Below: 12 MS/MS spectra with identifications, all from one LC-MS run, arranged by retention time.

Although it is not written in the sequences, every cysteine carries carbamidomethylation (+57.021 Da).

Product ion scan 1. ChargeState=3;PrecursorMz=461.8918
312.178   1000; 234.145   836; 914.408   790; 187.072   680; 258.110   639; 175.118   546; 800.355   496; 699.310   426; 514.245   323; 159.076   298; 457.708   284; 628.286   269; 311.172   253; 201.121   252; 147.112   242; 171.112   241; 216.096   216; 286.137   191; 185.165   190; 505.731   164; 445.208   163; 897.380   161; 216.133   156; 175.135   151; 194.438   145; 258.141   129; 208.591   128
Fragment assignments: 175.118 y1 +R, 312.178 y2 +H, 514.245 y4 +SD, 628.286 y5 +N, 699.310 y6 +A, 800.355 y7 +T, 914.408 y8 +N, 457.708 y8^2, 187.072 b2 +AD, 258.110 b3 +A, 897.380 y8-17, 505.731 y9-17^2, 159.076 a2, 171.112 internal-AV, 216.096 internal-NT, 286.137 internal-DAV
Matches: {"ADAVINTANSDHR": "very high, 99%"}
Mods: none
Molecular formula: C55H90N20O22
Calculated monoisotopic mass: 1382.6539 Da
Protein match: NAD-dependent epimerase/dehydratase domain-containing protein (BV898_05484, A0A1W0WZ05)
Species: Hypsibius exemplaris
Observed mass: 1382.654 Da
Residues the ladder does not order: A1-D2, V4-I5, S10-D11

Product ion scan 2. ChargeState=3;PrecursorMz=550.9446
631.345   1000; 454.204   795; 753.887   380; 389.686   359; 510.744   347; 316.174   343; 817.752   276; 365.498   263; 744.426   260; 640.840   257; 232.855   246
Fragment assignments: 631.345 y7, 316.174 y7^2, 744.426 y8 +L, 753.887 y15^2, 389.686 b8^2, 454.204 b9^2 +E, 510.744 b10^2 +L
Matches: {"SGGDARPHELPVGSSGK": "high, 90%"}
Mods: none
Molecular formula: C68H111N23O25
Calculated monoisotopic mass: 1649.8121 Da
Protein match: Nidogen-1 (BV898_13788, A0A1W0W9M4)
Species: Hypsibius exemplaris
Observed mass: 1649.812 Da
Residues the ladder does not order: S1-G2, G3-H8, P11-K17

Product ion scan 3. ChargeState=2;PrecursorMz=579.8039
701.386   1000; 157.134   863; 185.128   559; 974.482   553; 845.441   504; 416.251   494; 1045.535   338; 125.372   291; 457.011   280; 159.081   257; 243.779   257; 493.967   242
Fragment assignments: 416.251 y4, 701.386 y7 +PTS, 845.441 y9 +GS, 974.482 y10 +E, 1045.535 y11 +A, 185.128 b2 +LA, 157.134 a2
Matches: {"LAEGSPTSPTAK": "high, 90%"}
Mods: none
Molecular formula: C49H83N13O19
Calculated monoisotopic mass: 1157.5928 Da
Observed mass: 1157.593 Da
Residues the ladder does not order: G4-S5, P6-S8, P9-K12

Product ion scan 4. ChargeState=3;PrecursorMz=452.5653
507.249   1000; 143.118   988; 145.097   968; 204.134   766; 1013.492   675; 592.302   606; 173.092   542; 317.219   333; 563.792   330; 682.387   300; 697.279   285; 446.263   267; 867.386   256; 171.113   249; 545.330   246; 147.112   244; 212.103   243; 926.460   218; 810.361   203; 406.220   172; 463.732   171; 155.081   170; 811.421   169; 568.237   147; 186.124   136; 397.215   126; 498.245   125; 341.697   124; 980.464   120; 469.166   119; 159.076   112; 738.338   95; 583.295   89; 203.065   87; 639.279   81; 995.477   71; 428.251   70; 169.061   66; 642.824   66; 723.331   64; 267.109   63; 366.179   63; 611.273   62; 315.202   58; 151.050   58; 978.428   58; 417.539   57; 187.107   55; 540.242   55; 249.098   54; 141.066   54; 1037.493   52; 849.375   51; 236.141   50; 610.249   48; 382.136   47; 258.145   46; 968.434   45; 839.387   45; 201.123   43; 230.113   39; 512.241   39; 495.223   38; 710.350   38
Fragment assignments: 147.112 y1 +K, 204.134 y2 +G, 317.219 y3 +I, 446.263 y4 +E, 545.330 y5 +V, 682.387 y6 +H, 341.697 y6^2, 406.220 y7^2 +E, 926.460 y8 +D, 463.732 y8^2, 1013.492 y9 +S, 507.249 y9^2, 563.792 y10^2 +L, 592.302 y11^2 +G, 642.824 y12^2 +T, 173.092 b2 +AT, 230.113 b3 +G, 186.124 y2-18, 187.107 y2-17, 428.251 y4-18, 397.215 y7-18^2, 995.477 y9-18, 498.245 y9-18^2, 583.295 y11-18^2, 155.081 b2-18, 212.103 b3-18, 145.097 a2, 141.066 internal-TG-18, 143.118 internal-GL-28, 159.076 internal-TG, 171.113 internal-GL, 201.123 internal-LS, 203.065 internal-SD, 249.098 internal-EH-18, 258.145 internal-GLS, 267.109 internal-EH, 366.179 internal-EHV, 382.136 internal-DEH, 469.166 internal-SDEH, 495.223 internal-EHVE
Matches: {"ATGLSDEHVEIGK": "very high, 99%"}
Mods: none
Molecular formula: C57H94N16O22
Calculated monoisotopic mass: 1354.6729 Da
Protein match: Retinitis pigmentosa 9 protein-like protein (BV898_12670, A0A1W0WD51)
Species: Hypsibius exemplaris
Observed mass: 1354.674 Da
Residues the ladder does not order: none

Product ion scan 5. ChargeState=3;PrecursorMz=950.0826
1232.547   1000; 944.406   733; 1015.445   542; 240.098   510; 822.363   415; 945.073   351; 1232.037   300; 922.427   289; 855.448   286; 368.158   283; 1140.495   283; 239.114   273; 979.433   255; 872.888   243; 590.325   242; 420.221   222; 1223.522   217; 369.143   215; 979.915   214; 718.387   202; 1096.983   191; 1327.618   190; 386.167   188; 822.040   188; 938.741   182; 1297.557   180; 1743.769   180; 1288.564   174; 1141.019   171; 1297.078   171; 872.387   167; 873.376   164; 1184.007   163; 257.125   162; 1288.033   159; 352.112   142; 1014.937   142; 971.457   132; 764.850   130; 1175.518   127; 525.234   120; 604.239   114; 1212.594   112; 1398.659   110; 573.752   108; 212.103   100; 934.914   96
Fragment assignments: 420.221 y4, 590.325 y6 +GI, 718.387 y7 +Q, 855.448 y8 +H, 1212.594 y11 +NQD, 1327.618 y12 +D, 1398.659 y13 +A, 1743.769 y16 +TDE, 872.387 y16^2, 979.433 y18^2 +DV, 1014.937 y19^2 +A, 1232.037 y23^2, 257.125 b2 +QQ, 386.167 b3 +E, 1223.522 y23-17^2, 1288.033 y24-17^2, 239.114 b2-18, 240.098 b2-17, 368.158 b3-18, 369.143 b3-17, 873.376 b8-18, 944.406 precursor-17^3, 872.888 y16^2 iso1
Matches: {"QQEPSSYADVTDEADNQDHQGISGTR": "high, 90%"}
Mods: none
Molecular formula: C114H174N36O50
Calculated monoisotopic mass: 2847.2180 Da
Protein match: Sushi domain-containing protein (BV898_04426, A0A1W0X264)
Species: Hypsibius exemplaris
Observed mass: 2847.226 Da
Residues the ladder does not order: P4-Y7, D9-V10, T11-E13, N16-D18, G21-I22, S23-R26

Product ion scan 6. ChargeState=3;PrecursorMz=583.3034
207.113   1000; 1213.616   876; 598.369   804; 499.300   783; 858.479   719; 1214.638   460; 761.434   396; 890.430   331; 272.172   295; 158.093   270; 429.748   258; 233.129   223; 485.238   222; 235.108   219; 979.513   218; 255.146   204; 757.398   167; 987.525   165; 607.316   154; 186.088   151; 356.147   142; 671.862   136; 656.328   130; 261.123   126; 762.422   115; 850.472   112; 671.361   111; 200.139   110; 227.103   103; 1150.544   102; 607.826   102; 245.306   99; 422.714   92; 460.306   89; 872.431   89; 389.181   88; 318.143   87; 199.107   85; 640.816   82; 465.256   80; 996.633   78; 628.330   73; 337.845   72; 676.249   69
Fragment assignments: 272.172 y2 +PR, 499.300 y4 +NI, 598.369 y5 +V, 761.434 y6 +Y, 858.479 y7 +P, 429.748 y7^2, 987.525 y8 +E, 1213.616 y10 +PE, 607.316 y10^2, 671.361 y11^2 +K, 757.398 y13^2 +TA, 235.108 b2 +AY, 890.430 b8, 1150.544 b10 +PY, 158.093 y1-17, 255.146 y2-17, 318.143 b3-18, 389.181 b4-18, 872.431 b8-18, 485.238 b9-18^2, 207.113 a2, 199.107 internal-PE-28, 200.139 internal-AK, 227.103 internal-PE, 233.129 internal-PY-28, 261.123 internal-PY, 356.147 internal-PEE, 671.862 y11^2 iso1
Matches: {"AYTAKPEEPYVNIPR": "very high, 99%"}
Mods: none
Molecular formula: C80H122N20O24
Calculated monoisotopic mass: 1746.8941 Da
Protein match: Long-chain-fatty-acid--CoA ligase (BV898_00130, A0A1W0XEZ0)
Species: Hypsibius exemplaris
Observed mass: 1746.888 Da
Residues the ladder does not order: A1-Y2, T3-A4, P6-E7, N12-I13, P14-R15

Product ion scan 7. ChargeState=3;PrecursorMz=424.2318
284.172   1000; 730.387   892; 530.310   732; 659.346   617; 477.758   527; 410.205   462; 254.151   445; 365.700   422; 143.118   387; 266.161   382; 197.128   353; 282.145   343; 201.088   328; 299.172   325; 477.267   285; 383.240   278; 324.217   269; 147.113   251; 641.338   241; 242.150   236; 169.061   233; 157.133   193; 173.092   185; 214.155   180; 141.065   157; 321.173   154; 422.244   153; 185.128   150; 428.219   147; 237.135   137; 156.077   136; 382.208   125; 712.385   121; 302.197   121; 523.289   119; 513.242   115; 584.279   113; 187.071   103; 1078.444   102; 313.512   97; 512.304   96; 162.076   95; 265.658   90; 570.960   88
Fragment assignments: 147.113 y1 +K, 284.172 y2 +H, 383.240 y3 +V, 530.310 y4 +F, 265.658 y4^2, 659.346 y5 +E, 730.387 y6 +A, 365.700 y6^2, 422.244 y7^2 +I, 187.071 b2 +EG, 428.219 b4 +LQ, 266.161 y2-18, 641.338 y5-18, 321.173 y5-18^2, 712.385 y6-18, 477.267 y8-18^2, 477.758 y8-17^2, 169.061 b2-18, 282.145 b3-18, 410.205 b4-18, 523.289 b5-18, 157.133 internal-IA-28, 173.092 internal-AE-28, 185.128 internal-IA, 201.088 internal-AE, 214.155 internal-LQ-28, 237.135 internal-VH, 242.150 internal-LQ, 299.172 internal-GLQ, 513.242 internal-EFVH
Matches: {"EGLQIAEFVHK": "very high, 99%"}
Mods: none
Molecular formula: C58H91N15O17
Calculated monoisotopic mass: 1269.6717 Da
Protein match: Arginase (BV898_10677, A0A1W0WJ56)
Species: Hypsibius exemplaris
Observed mass: 1269.674 Da
Residues the ladder does not order: E1-G2, L3-Q4

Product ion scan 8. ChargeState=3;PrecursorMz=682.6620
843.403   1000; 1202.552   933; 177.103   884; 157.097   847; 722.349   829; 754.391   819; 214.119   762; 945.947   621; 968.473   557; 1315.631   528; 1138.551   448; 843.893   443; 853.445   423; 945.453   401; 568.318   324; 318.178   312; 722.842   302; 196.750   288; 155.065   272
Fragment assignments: 318.178 y3 +GNK, 568.318 y5 +HL, 754.391 y7 +GE, 853.445 y8 +V, 968.473 y9 +D, 1202.552 y11 +SM[Oxidation], 1315.631 y12 +L, 722.349 y14^2 +GA, 843.403 y18^2, 945.453 y20^2 +GF, 157.097 b2 +GV, 214.119 b3 +G, 1138.551 y11-64, 945.947 y20^2 iso1
Matches: {"GVGFGGGAGALSM[Oxidation]DVGEHLGNK": "very high, 99%"}
Mods: oxidation on M13
Molecular formula: C86H136N26O30S
Calculated monoisotopic mass: 2044.9636 Da
Protein match: Muscle LIM protein 1 (BV898_00724, A0A1W0XEA5)
Species: Hypsibius exemplaris
Observed mass: 2044.964 Da
Residues the ladder does not order: G1-V2, G5-A8, G9-A10, S12-M13, G16-E17, H18-L19, G20-K22

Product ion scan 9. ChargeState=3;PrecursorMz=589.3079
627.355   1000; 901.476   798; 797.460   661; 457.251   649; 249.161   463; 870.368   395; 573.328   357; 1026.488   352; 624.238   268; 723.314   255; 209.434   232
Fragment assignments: 457.251 y4, 627.355 y6 +GL, 797.460 y8 +GI, 624.238 b6, 723.314 b7 +V, 870.368 b8 +F
Matches: {"DQGHDAVFVGIGLPNAR": "high, 90%"}
Mods: none
Molecular formula: C77H120N24O24
Calculated monoisotopic mass: 1764.8907 Da
Protein match: Dihydropyrimidine dehydrogenase [NADP(+)] (BV898_07836, A0A1W0WS91)
Species: Hypsibius exemplaris
Observed mass: 1764.902 Da
Residues the ladder does not order: D1-A6, G10-I11, G12-L13, P14-R17

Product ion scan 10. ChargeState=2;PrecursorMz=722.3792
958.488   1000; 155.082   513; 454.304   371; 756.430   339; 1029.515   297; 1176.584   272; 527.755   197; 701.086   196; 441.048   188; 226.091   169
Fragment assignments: 454.304 y4, 958.488 y8, 1029.515 y9 +A, 1176.584 y10 +F, 155.082 b2 +GP
Matches: {"GPIFAPDYEPLPK": "high, 90%"}
Mods: none
Molecular formula: C70H102N14O19
Calculated monoisotopic mass: 1442.7446 Da
Protein match: DNA topoisomerase I (BV898_13257, A0A1W0WBB3)
Species: Hypsibius exemplaris
Observed mass: 1442.744 Da
Residues the ladder does not order: G1-P2, P6-E9, P10-K13

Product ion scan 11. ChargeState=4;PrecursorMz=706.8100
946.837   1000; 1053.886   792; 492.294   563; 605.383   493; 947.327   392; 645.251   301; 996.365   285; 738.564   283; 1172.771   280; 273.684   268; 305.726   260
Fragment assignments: 492.294 y4, 605.383 y5 +L, 645.251 b11^2, 946.837 b16^2, 996.365 b17^2 +V, 1053.886 b18^2 +D
Matches: {"RDSNDEDRDGEEDDEDVDILAFVR": "high, 90%"}
Mods: none
Molecular formula: C113H174N34O51
Calculated monoisotopic mass: 2823.2067 Da
Protein match: Vitellogenin domain-containing protein (RvY_01091-1, A0A1D1UL60)
Species: Ramazzottius varieornatus
Observed mass: 2823.211 Da
Residues the ladder does not order: R1-E11, E12-D16, A21-R24

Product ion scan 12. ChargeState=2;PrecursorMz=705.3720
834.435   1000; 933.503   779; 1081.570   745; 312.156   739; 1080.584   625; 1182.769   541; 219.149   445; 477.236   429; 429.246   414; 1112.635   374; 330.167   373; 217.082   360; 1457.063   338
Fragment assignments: 429.246 y4, 834.435 y7 +YLE, 933.503 y8 +V, 1080.584 y9 +F, 217.082 b2 +DT, 330.167 b3 +I, 477.236 b4 +F, 312.156 b3-18
Matches: {"DTIFVYLENPAK": "high, 90%"}
Mods: none
Molecular formula: C66H100N14O20
Calculated monoisotopic mass: 1408.7238 Da
Protein match: Cytochrome c (BV898_04344, A0A1W0X2U5)
Species: Hypsibius exemplaris
Observed mass: 1408.729 Da
Residues the ladder does not order: D1-T2, Y6-E8, N9-K12

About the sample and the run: Species listed for the study: Ramazzottius varieornatus and Hypsibius exemplaris. Two tardigrade species with different desiccation tolerance were compared by proteomics of their isolated storage cells, aiming to identify protein differences that could explain the tolerance disparity. Storage cells were isolated from starved adult animals of each species. Conditions of this sample: material: storage cells; treatment: starved 48 h. Digestion enzyme: trypsin. Fragmentation was carried out by HCD, with Orbitrap Exploris 480 as the instrument.